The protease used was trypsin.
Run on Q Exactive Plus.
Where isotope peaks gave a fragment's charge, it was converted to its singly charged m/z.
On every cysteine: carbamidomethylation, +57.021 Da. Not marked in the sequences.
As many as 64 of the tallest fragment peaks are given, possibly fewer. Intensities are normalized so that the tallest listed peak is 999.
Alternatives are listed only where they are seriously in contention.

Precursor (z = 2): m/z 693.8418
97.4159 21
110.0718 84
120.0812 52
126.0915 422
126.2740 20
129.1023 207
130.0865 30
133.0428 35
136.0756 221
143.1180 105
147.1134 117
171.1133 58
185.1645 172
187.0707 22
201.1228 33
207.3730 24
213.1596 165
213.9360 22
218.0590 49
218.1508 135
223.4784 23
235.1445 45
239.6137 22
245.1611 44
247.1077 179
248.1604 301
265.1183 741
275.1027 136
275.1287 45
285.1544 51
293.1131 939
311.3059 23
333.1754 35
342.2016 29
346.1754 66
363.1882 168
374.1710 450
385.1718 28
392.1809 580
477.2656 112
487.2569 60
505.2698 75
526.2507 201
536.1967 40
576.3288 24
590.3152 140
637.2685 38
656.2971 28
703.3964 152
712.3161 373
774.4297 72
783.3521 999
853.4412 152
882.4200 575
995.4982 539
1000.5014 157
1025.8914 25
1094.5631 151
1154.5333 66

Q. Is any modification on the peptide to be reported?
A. No modification to report.

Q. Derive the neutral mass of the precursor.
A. 1385.669 Da, found by subtracting 1.00728 from the m/z and multiplying the difference by 2.

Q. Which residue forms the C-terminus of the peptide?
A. Lysine, K.

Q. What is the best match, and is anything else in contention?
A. EYVLVAGEYDTK
Estimated probability: 99%

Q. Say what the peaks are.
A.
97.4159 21 ?
110.0718 84 ?
120.0812 52 ?
126.0915 422 ?
126.2740 20 ?
129.1023 207 y1-H2O+
130.0865 30 y1-NH3+
133.0428 35 ?
136.0756 221 immonium Y
143.1180 105 internal VA-CO
147.1134 117 y1+
171.1133 58 internal VA
185.1645 172 internal VL-CO
187.0707 22 internal GE
201.1228 33 ?
207.3730 24 ?
213.1596 165 internal VL
213.9360 22 ?
218.0590 49 ?
218.1508 135 ?
223.4784 23 ?
235.1445 45 ?
239.6137 22 ?
245.1611 44 ?
247.1077 179 ?
248.1604 301 y2+
265.1183 741 a2+
275.1027 136 b2-H2O+
275.1287 45 ?
285.1544 51 ?
293.1131 939 b2+
311.3059 23 ?
333.1754 35 ?
342.2016 29 ?
346.1754 66 ?
363.1882 168 y3+
374.1710 450 b3-H2O+
385.1718 28 ?
392.1809 580 b3+
477.2656 112 ?
487.2569 60 b4-H2O+
505.2698 75 b4+
526.2507 201 y4+
536.1967 40 ?
576.3288 24 ?
590.3152 140 ?
637.2685 38 ?
656.2971 28 ?
703.3964 152 ?
712.3161 373 y6+
774.4297 72 ?
783.3521 999 y7+
853.4412 152 ?
882.4200 575 y8+
995.4982 539 y9+
1000.5014 157 ?
1025.8914 25 ?
1094.5631 151 y10+
1154.5333 66 ?

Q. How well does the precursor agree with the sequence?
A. Taking 693.8430 as the calculated m/z, the error equals -1.7 ppm.

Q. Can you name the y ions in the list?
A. y1, y2, y3, y4, y6, y7, y8, y9 and y10.

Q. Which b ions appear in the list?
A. b2, b3 and b4.